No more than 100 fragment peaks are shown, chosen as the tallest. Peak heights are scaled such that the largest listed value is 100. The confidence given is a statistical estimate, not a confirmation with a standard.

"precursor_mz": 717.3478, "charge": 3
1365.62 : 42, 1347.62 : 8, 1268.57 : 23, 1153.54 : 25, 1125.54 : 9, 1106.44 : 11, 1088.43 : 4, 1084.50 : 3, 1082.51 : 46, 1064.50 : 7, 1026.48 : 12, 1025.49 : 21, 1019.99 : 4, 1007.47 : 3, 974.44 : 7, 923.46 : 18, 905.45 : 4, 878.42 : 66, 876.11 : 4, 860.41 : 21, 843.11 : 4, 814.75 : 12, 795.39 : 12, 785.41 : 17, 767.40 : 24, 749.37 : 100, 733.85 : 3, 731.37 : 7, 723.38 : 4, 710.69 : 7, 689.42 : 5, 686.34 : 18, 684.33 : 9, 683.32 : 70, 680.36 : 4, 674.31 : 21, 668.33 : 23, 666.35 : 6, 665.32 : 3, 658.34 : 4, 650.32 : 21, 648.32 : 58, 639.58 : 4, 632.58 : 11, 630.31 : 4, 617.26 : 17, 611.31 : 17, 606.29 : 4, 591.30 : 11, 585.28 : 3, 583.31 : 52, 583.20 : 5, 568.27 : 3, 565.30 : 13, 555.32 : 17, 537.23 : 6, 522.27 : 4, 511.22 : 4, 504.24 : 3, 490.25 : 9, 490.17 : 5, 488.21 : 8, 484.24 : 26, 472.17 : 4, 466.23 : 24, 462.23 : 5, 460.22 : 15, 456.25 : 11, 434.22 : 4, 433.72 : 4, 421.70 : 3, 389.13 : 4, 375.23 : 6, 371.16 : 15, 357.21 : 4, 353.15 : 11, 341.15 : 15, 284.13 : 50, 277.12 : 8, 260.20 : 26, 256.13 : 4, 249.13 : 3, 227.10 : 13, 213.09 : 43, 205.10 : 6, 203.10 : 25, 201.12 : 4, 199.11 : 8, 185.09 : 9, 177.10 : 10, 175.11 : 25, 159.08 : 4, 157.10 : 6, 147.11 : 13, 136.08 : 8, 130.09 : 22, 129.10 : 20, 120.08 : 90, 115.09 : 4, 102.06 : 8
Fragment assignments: y1 at 147.11; y2 at 260.20; y3 at 375.23; y4 at 490.25; y5 at 591.30; y6 at 648.32; y7 at 749.37; y8 at 878.42; y9 at 1025.49; y10 at 1082.51; y11 at 1153.54; y12 at 1268.57; y13 at 1365.62; y13^2+ at 683.32; b2 at 203.10; b7 at 686.34; b8 at 785.41; b12 at 1125.54; y1-H2O at 129.10; y1-NH3 at 130.09; y3-H2O at 357.21; y6-H2O at 630.31; y8-H2O at 860.41; y9-H2O at 1007.47; y9-H2O^2+ at 504.24; y10-H2O at 1064.50; y11-H2O^2+ at 568.27; y13-H2O at 1347.62; y13-H2O^2+ at 674.31; b2-H2O at 185.09; b7-H2O at 668.33; b8-H2O at 767.40; a2 at 175.11; internal TG at 159.08; internal GF-CO at 177.10; internal TP at 199.11; internal SI at 201.12; internal GF at 205.10; internal PD at 213.09; internal PE at 227.10; internal FE-CO at 249.13; internal FE at 277.12; internal PEG at 284.13; internal PDAG at 341.15; internal PEGS at 371.16; internal GTDD at 389.13; internal PEGSI at 484.24; internal PDAGF at 488.21; internal PEGSIV at 583.31; internal PDAGFE at 617.26; Imm-E at 102.06; Imm-F at 120.08
Putative peptide: TTPEGSIVPDAGFETGTDDLK
Confidence: secure
Modifications: none; Chemical formula: C92H144N22O37; Theoretical neutral mass: 2149.0063 Da; Error: +7.1 ppm; Bonds covered: 15 of 20; Residues the ladder does not order: P3-I7

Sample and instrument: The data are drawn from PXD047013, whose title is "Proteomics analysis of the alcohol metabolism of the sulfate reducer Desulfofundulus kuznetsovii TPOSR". Source organism: Desulfofundulus sp. TPOSR. Sample details: strain: TPOSR (DSM 110707); genome: GCF_011393055.1; material: cells; time: mid-exponential phase. The sample was digested using trypsin. Instrument: Orbitrap Exploris 480, HCD.